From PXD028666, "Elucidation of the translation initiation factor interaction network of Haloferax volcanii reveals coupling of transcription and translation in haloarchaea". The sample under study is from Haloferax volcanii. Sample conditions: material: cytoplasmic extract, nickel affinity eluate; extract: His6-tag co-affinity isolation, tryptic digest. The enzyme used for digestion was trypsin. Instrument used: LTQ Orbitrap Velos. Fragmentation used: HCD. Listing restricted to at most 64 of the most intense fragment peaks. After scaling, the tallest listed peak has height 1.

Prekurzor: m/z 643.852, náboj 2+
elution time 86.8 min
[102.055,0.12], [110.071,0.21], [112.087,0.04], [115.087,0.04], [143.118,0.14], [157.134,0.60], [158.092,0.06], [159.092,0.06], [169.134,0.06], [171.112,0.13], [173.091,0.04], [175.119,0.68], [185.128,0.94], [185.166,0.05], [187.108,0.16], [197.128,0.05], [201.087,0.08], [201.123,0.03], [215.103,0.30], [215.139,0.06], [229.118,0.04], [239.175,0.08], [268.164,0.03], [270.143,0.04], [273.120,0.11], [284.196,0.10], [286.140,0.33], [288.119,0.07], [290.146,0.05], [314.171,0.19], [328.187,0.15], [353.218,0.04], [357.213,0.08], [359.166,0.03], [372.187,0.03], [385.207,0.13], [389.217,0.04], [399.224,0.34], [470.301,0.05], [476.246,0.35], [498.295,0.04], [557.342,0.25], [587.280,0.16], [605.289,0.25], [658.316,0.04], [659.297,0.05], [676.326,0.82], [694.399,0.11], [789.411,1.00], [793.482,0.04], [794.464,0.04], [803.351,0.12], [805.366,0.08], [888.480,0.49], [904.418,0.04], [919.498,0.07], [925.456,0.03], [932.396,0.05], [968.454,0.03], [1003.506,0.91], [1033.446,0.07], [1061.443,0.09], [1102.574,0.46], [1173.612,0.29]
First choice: IAVDVLAESVDR, firm, 99%
Modifications: none
Share of listed intensity explained: 84%
Backbone bonds with an ion: 11 of 11
Taxon: Haloferax volcanii
Neutral mass: 1285.689 Da
Interpreted peaks: 175.119: y1, 290.146: y2, 389.217: y3, 476.246: y4, 605.289: y5, 676.326: y6, 789.411: y7, 888.480: y8, 1003.506: y9, 1102.574: y10, 1173.612: y11, 185.128: b2, 284.196: b3, 399.224: b4, 498.295: b5, 158.092: y1-NH3, 273.120: y2-NH3, 372.187: y3-NH3, 587.280: y5-H2O, 658.316: y6-H2O, 659.297: y6-NH3, 157.134: a2, 470.301: a5, 143.118: internal AV-CO, 171.112: internal AV, 173.091: internal AE-CO, 187.108: internal SV, 201.087: internal AE, 215.103: internal VD, 286.140: internal AVD, 288.119: internal AES, 314.171: internal VDV, 328.187: internal DVL, 385.207: internal AVDV, 102.055: imm. E, 112.087: imm. R-NH3